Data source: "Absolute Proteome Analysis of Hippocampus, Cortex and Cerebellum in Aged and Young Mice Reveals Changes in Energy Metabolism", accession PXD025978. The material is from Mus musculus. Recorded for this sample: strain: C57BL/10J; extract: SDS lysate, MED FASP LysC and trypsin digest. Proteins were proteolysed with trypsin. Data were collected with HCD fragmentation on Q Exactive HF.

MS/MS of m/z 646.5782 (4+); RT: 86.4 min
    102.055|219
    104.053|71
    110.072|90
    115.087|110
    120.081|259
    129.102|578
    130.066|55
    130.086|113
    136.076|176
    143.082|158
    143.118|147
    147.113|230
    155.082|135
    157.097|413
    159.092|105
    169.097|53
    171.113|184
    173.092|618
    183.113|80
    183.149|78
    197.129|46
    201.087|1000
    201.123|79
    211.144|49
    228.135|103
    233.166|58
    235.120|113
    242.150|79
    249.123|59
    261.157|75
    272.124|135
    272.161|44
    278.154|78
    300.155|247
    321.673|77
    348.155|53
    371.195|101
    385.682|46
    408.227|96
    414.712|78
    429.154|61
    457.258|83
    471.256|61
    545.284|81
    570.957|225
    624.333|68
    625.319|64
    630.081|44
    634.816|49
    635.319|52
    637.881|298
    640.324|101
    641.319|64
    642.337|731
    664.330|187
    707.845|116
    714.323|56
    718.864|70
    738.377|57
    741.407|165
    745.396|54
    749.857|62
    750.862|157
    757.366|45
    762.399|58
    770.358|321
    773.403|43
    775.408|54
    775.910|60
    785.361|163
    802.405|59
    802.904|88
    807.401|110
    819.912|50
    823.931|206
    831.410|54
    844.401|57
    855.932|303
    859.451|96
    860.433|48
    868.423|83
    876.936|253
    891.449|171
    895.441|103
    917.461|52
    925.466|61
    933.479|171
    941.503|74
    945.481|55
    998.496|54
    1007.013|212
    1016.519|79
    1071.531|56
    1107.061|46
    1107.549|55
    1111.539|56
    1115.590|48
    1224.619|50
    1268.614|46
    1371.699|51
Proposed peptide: AEVAAEFLNDRVPNCNVVPHFNK [near certain]
PTMs: none | Chemical formula: C114H175N33O34S | Theoretical neutral mass: 2582.2700 Da | Matched intensity: 56% | Order not fixed by the main ion series: A1-E2, R11-V12, P13-V17
Assignments: 201.087 b2; 642.337 y5; 173.092 a2; 129.102 y1-H2O; 120.081 imm(F); 876.936 y15²⁺; 300.155 b3; 147.113 y1; 102.055 imm(E); 1007.013 y17²⁺; 171.113 int(VA); 933.479 y16²⁺; 741.407 y6; 143.082 int(AA); 143.118 int(VA-CO); 272.124 int(AAE); 130.086 y1-NH3; 235.120 int(PH); 115.087 int(AA-CO); 228.135 int(LN); 371.195 b4; 408.227 y3; 110.072 imm(H); 868.423 y15-NH3²⁺; 545.284 y4; 242.150 int(VAA); 321.673 y5²⁺; 261.157 y2; 625.319 y5-NH3; 429.154 int(PNCN); 762.399 y13²⁺; 738.377 y19³⁺; 1071.531 y18²⁺; 945.481 b9; 998.496 y17-NH3²⁺; 348.155 int(AEF); 635.319 y11²⁺+i; 819.912 y14²⁺; 634.816 y11²⁺; 1107.061 y19²⁺; 197.129 int(VP); 1268.614 y11; 272.161 a3